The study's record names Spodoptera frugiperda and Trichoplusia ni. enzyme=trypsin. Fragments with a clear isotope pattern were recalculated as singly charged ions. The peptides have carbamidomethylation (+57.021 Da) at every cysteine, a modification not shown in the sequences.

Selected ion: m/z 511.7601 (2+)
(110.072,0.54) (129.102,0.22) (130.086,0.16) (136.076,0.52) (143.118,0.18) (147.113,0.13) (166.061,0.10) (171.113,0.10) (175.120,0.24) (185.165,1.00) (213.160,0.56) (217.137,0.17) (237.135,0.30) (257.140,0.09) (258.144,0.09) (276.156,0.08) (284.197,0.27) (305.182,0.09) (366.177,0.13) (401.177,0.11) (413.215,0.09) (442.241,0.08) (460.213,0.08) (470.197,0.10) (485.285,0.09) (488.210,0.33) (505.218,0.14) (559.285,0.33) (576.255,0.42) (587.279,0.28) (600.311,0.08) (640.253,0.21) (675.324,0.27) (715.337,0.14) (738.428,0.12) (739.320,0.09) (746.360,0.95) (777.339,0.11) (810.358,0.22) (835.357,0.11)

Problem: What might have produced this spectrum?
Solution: VIAVASCM(+15.99)R
Conf.: firm

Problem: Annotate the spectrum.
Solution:
175.12 → y1 +R
640.25 → y5
739.32 → y6 +V
810.36 → y7 +A
213.16 → b2 +VI
284.20 → b3 +A
505.22 → y4-64
576.26 → y5-64
675.32 → y6-64
746.36 → y7-64
185.17 → a2
258.14 → internal VAS

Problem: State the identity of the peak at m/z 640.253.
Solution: The m/z 640.253 peak is y5, meaning the last 5 residues (ASCMR), charge 1+.

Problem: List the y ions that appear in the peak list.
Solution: y1, y5, y6 and y7.

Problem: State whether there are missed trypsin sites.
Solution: Missed cleavages: none.